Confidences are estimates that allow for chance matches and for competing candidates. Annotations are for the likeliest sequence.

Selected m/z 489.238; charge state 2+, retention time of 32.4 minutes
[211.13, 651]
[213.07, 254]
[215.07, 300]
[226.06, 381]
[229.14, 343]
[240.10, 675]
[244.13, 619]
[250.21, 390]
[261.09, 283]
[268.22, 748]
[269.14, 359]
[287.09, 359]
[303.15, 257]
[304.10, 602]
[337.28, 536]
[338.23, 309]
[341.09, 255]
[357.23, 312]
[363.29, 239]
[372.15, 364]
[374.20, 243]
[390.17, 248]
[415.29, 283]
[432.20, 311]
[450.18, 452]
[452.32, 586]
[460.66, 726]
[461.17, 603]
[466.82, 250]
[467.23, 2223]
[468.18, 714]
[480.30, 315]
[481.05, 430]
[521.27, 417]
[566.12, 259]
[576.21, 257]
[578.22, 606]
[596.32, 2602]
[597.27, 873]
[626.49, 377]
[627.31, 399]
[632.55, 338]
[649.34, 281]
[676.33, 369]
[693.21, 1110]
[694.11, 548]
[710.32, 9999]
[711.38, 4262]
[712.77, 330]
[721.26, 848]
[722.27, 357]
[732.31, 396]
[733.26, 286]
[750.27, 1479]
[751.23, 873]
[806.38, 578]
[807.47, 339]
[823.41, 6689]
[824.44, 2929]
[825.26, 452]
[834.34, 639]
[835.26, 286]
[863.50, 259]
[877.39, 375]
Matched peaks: y2 +ER at 304.10, y3 +Y at 467.23, y4 +E at 596.32, y5 +N at 710.32, y6 +L at 823.41, b3 +GPL at 268.22, y3-NH3 at 450.18, y4-H2O at 578.22, y5-NH3 at 693.21, y6-NH3 at 806.38, b3-H2O at 250.21, a3 at 240.10, y3 isotope at 468.18, y4 isotope at 597.27, y5-NH3 isotope at 694.11, y5 isotope at 711.38, y6-NH3 isotope at 807.47, y6 isotope at 824.44
Assignment: GPLNEYER, probability 99%
PTMs: none; Calculated monoisotopic mass: 976.4614 Da; Cleavages seen: 5 of 7; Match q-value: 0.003; Specificity: one end was not made by the enzyme

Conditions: Sample species: Arabidopsis thaliana. Digestion enzyme: trypsin. Tandem mass spectra were obtained on Orbitrap Fusion by means of HCD fragmentation. The fragment scans are low resolution (about ±0.5 m/z).